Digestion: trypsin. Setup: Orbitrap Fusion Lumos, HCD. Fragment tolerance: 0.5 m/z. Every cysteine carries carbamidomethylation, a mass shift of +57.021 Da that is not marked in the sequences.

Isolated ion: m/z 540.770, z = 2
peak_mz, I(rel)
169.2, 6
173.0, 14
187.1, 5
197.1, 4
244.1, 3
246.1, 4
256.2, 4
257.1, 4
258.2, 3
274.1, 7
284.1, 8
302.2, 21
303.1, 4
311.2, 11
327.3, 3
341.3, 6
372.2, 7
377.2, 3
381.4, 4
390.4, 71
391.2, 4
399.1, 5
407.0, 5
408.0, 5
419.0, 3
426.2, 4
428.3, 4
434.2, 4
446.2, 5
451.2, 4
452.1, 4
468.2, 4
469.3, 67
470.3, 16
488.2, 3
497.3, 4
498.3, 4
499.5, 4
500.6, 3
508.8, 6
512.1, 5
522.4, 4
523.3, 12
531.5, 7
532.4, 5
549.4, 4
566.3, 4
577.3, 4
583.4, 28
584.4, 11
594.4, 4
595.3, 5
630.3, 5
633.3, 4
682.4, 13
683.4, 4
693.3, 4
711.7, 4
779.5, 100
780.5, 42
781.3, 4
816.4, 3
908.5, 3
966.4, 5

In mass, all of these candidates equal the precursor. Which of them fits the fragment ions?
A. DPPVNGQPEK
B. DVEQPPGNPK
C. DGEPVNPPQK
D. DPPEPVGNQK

(C)

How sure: very strong
Matched peaks: y3 at 372.2, y4 at 469.3, y5 at 583.4, y6 at 682.4, y7 at 779.5, y7 2+ at 390.4, y8 at 908.5, b2 at 173.0, b3 at 302.2, b4 at 399.1, b5 at 498.3, y5-NH3 at 566.3, b3-H2O at 284.1, b6-NH3 at 595.3, a3 at 274.1, y4 isotope at 470.3, y5 isotope at 584.4, y6 isotope at 683.4, y7 isotope at 780.5